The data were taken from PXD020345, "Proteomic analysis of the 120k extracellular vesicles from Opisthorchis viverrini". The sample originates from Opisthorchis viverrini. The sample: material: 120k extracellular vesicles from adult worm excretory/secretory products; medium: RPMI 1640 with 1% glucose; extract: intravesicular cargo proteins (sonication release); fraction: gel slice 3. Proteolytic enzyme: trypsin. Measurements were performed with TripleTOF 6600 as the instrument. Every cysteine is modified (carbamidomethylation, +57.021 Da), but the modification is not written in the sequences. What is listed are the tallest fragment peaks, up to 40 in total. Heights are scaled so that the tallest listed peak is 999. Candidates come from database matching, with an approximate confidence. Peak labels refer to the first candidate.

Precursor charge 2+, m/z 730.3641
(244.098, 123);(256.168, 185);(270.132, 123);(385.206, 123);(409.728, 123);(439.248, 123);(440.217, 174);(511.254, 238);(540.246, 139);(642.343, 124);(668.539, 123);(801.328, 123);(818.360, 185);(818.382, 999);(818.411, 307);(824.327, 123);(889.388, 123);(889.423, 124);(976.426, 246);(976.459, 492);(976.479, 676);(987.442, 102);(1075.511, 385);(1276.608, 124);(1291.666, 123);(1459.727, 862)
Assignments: b3 = 256.168 | b4 = 385.206 | b7 = 642.343 | y7 = 818.382 | y8 = 889.423 | y9 = 976.459 | y10 = 1075.511 | prec = 1459.727
Proposed sequence: IAAEVSAPLSECGR
Conf.: strong
Molecular formula: C60H102N18O22S; Monoisotopic mass: 1458.7137 Da; Error: -0.0 ppm; Protein: Flotillin C-terminal domain-containing protein (T265_04251, A0A074ZNV0); Order not shown by the fragments: I1-A3, P8-R14